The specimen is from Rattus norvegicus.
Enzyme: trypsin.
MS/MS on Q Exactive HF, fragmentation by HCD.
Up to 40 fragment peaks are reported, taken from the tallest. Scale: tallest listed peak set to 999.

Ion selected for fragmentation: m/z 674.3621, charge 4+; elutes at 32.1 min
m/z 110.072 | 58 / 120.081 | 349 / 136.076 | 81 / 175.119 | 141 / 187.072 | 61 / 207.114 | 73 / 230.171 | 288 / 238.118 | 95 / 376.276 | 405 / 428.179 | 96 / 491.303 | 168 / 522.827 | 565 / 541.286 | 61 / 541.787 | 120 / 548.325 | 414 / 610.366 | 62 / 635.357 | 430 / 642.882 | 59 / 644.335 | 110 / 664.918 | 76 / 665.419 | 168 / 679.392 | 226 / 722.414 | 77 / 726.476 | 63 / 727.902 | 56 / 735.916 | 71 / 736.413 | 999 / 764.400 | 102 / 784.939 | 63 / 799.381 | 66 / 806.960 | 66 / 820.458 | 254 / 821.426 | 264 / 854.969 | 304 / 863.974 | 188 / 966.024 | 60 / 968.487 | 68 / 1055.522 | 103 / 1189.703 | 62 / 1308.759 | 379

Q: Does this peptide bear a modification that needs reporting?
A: Yes, report a TMT 6/10/11-plex tag on the N-terminus, a TMT 6/10/11-plex tag on K6 and a TMT 6/10/11-plex tag on K20.

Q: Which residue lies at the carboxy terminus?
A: Lysine (K)

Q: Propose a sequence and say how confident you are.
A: [TMT6plex]-GISAEK[TMT6plex]PSENPASFGESGDK[TMT6plex], probability 0.99

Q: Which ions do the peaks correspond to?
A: 120.081 is immonium F | 187.072 is int GE | 230.171 is whole tag | 376.276 is y1 | 428.179 is int PSEN | 491.303 is y2 | 522.827 is b6²⁺ | 548.325 is y3 | 635.357 is y4 | 679.392 is b9²⁺ | 727.902 is b10-NH3²⁺ | 736.413 is b10²⁺ | 764.400 is y5 | 784.939 is b11²⁺ | 820.458 is b12²⁺ | 821.426 is y6 | 854.969 is b13-H2O²⁺ | 863.974 is b13²⁺ | 966.024 is b15²⁺ | 968.487 is y7 | 1055.522 is y8

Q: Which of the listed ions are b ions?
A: b6, b9, b10, b11, b12, b13 and b15.

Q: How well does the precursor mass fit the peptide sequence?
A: m/z (calc) = 674.3602; error = +2.8 ppm.

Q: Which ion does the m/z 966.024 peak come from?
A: That peak, m/z 966.024, is b15²⁺: the first 15 residues (GISAEKPSENPASFG), charge 2+.

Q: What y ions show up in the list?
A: y1, y2, y3, y4, y5, y6, y7 and y8.